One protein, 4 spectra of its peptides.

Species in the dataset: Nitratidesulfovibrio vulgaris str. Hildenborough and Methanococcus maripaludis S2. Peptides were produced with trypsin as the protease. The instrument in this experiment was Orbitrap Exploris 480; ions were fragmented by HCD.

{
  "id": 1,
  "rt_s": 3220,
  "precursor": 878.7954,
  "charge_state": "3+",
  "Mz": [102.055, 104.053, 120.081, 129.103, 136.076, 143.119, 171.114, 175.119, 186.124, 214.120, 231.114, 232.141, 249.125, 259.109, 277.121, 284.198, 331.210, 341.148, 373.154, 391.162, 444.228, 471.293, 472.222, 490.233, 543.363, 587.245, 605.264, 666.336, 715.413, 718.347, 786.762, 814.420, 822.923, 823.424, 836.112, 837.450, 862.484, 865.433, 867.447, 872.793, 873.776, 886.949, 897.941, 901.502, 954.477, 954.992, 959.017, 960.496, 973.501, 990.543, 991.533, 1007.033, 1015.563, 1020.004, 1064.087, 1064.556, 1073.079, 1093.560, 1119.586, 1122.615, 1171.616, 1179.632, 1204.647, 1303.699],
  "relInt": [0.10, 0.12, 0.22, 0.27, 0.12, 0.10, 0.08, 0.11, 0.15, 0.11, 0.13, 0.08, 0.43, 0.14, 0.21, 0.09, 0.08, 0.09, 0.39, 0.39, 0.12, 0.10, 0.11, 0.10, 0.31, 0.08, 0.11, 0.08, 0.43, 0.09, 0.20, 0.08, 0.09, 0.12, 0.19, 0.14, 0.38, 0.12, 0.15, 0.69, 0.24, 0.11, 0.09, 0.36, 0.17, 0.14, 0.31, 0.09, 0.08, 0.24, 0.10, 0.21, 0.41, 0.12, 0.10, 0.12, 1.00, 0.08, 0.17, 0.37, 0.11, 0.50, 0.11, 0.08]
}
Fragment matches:
| m/z | ion |
|---|---|
| 1073.079 | y19^2 |
| 872.793 | precursor-H2O^3 |
| 1179.632 | y21^2 |
| 715.413 | y7 |
| 249.125 | a2 |
| 1015.563 | y18^2 |
| 373.154 | b3-H2O |
| 391.162 | b3 |
| 862.484 | y8 |
| 1122.615 | y20^2 |
| 901.502 | y16^2 |
| 959.017 | y17^2 |
| 543.363 | y5 |
| 990.543 | y9 |
| 120.081 | immonium F |
| 1007.033 | y18-NH3^2 |
| 277.121 | b2 |
| 786.762 | y21^3 |
| 1119.586 | y10 |
| 186.124 | internal NV-CO |
| 259.109 | b2-H2O |
| 837.450 | y15^2 |
| 1064.556 | y19-NH3^2 |
| 823.424 | b14^2 isotope |
| 214.120 | internal NV |
| 605.264 | b5 |
| 886.949 | b15^2 |
| 175.119 | y1 |
| 472.222 | b4-H2O |
| 1064.087 | y19-H2O^2 |
| 490.233 | b4 |
| 102.055 | a1 |
| 822.923 | b14^2 |
| 718.347 | b6 |
| 960.496 | b16^2 |
| 814.420 | b14-NH3^2 |
| 1303.699 | y12 |
| 973.501 | y9-NH3 |
| 232.141 | y2 |
| 331.210 | y3 |
| 587.245 | b5-H2O |
| 666.336 | b11^2 |
Candidate peptides: {"EFNVDLDKVRDALEQFGDIVVGR": "99%"}

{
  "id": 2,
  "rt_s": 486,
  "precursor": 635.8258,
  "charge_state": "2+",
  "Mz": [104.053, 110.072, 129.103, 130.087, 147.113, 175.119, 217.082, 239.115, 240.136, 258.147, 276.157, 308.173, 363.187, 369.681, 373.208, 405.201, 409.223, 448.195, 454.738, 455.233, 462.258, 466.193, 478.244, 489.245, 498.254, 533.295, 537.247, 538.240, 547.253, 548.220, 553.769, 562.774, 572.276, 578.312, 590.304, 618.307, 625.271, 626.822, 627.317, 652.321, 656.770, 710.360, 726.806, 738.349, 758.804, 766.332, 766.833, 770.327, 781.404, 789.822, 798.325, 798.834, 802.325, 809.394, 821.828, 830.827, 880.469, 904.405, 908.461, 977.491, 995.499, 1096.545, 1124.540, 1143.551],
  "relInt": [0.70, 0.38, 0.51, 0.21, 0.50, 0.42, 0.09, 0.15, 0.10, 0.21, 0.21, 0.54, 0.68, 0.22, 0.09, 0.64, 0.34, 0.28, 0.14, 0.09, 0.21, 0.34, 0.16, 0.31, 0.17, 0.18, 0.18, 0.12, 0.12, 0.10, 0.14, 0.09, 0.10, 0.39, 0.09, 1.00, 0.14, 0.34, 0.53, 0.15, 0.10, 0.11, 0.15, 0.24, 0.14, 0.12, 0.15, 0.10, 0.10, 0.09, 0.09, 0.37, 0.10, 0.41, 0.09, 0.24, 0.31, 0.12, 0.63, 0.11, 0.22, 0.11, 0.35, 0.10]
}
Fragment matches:
| m/z | ion |
|---|---|
| 363.187 | y3 |
| 405.201 | b7^2 |
| 908.461 | b8 |
| 627.317 | precursor-NH3^2 |
| 129.103 | y1-H2O |
| 147.113 | y1 |
| 809.394 | b7 |
| 578.312 | y10^2 |
| 110.072 | immonium H |
| 1124.540 | b10 |
| 626.822 | precursor-H2O^2 |
| 409.223 | internal HSIA |
| 489.245 | b9-H2O^2 |
| 880.469 | a8 |
| 738.349 | b6 |
| 995.499 | b9 |
| 369.681 | b6^2 |
| 276.157 | y2 |
| 130.087 | y1-NH3 |
| 258.147 | y2-H2O |
| 462.258 | y4 |
| 533.295 | y5 |
| 498.254 | b9^2 |
| 454.738 | b8^2 |
| 625.271 | b5 |
| 553.769 | b10-H2O^2 |
| 538.240 | b4 |
| 710.360 | a6 |
| 1096.545 | a10 |
| 977.491 | b9-H2O |
| 781.404 | a7 |
| 562.774 | b10^2 |
| 217.082 | internal SE |
Candidate peptides: {"DREHSIAVSEK": "98%"}

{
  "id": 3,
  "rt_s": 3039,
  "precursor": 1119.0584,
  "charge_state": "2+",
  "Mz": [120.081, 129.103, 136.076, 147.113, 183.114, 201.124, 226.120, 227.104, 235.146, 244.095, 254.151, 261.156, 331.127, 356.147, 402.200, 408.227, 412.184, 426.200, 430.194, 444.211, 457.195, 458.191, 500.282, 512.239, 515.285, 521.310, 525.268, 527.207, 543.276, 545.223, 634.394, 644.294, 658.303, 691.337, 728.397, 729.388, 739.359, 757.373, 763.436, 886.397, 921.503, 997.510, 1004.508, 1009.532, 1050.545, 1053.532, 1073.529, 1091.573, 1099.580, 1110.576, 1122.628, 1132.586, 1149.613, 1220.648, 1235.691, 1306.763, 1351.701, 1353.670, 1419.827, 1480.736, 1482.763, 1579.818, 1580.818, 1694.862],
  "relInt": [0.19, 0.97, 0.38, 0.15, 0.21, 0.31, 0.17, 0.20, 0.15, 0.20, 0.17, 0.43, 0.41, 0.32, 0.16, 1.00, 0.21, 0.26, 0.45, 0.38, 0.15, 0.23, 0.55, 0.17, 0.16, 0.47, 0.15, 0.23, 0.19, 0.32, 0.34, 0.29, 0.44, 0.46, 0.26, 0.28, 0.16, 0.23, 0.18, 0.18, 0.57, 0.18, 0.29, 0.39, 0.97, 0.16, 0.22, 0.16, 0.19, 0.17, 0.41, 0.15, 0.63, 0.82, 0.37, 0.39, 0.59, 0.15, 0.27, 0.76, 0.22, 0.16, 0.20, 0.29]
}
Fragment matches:
| m/z | ion |
|---|---|
| 408.227 | y3 |
| 129.103 | y1-H2O |
| 1050.545 | y9 |
| 1220.648 | y11 |
| 1480.736 | y13 |
| 1149.613 | y10 |
| 1351.701 | y12 |
| 921.503 | y8 |
| 521.310 | y4 |
| 658.303 | b7 |
| 261.156 | y2 |
| 331.127 | internal SAGD |
| 444.211 | b5 |
| 634.394 | y5 |
| 201.124 | b2 |
| 1694.862 | y15 |
| 426.200 | b5-H2O |
| 757.373 | b8 |
| 183.114 | b2-H2O |
| 244.095 | internal AGD |
| 1580.818 | y14 isotope |
| 543.276 | b6 |
| 120.081 | immonium F |
| 763.436 | y6 |
| 254.151 | b3-H2O |
| 1579.818 | y14 |
| 739.359 | b8-H2O |
| 515.285 | a6 |
| 525.268 | b6-H2O |
| 147.113 | y1 |
| 1132.586 | y10-NH3 |
Candidate peptides: {"ISAGDVDVEMAVEGTELIFNK": "99%"}

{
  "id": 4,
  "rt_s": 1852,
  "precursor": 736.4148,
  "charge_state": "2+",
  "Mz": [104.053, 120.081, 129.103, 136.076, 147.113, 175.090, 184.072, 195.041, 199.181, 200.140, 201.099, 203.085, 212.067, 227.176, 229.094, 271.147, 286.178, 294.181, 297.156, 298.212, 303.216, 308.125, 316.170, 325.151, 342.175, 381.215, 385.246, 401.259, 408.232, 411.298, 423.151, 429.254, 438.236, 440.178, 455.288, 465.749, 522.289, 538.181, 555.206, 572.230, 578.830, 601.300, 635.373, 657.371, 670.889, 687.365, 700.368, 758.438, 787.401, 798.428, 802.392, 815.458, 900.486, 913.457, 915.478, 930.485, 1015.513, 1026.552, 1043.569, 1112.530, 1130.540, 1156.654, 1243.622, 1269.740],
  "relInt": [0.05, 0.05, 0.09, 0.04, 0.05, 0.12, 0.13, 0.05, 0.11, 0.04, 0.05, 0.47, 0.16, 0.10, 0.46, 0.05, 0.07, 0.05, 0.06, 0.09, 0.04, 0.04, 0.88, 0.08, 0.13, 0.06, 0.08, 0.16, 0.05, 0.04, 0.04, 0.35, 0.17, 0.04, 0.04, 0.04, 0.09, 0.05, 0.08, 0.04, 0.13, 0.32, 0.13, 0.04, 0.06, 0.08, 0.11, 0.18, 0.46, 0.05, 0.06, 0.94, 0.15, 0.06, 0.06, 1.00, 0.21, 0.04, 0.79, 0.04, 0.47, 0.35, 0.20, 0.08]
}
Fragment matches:
| m/z | ion |
|---|---|
| 930.485 | y8 |
| 815.458 | y7 |
| 316.170 | b3 |
| 1043.569 | y9 |
| 203.085 | b2 |
| 429.254 | b4 |
| 1156.654 | y10 |
| 758.438 | y6 |
| 401.259 | a4 |
| 578.830 | y10^2 |
| 635.373 | y11^2 |
| 175.090 | a2 |
| 199.181 | internal LL-CO |
| 227.176 | internal LL |
| 129.103 | y1-H2O |
| 298.212 | internal ALL |
| 522.289 | y9^2 |
| 1269.740 | y11 |
| 670.889 | y12^2 |
| 913.457 | y8-NH3 |
| 408.232 | y7^2 |
| 147.113 | y1 |
| 104.053 | immonium M |
| 798.428 | y7-NH3 |
| 303.216 | y2 |
| 465.749 | y8^2 |
| 657.371 | b6 |
| 411.298 | internal ALLI |
| 1026.552 | y9-NH3 |
| 455.288 | internal LLID |
Candidate peptides: {"MALLIDGPNMLRK": "99%"}
Likely also present: NNLDDISVYGSFK, charge 2, m/z 736.36; its peaks: b2 229.094, y2 294.181, y3 381.215, y4 438.236, b5 572.230, y5 601.300, y6 700.368, y7 787.401, y8 900.486, y9 1015.513, y10 1130.540, y11 1243.622

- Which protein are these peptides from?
  NYN domain-containing protein (MMP1050, Q6LYE1, Methanococcus maripaludis).

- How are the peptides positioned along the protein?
  MALLIDGPNMLRK (23-35), EFNVDLDKVRDALEQFGDIVVGR (36-58), ISAGDVDVEMAVEGTELIFNK (82-102), DREHSIAVSEK (170-180).

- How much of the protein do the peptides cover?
  68 of the 215 residues, or 32%.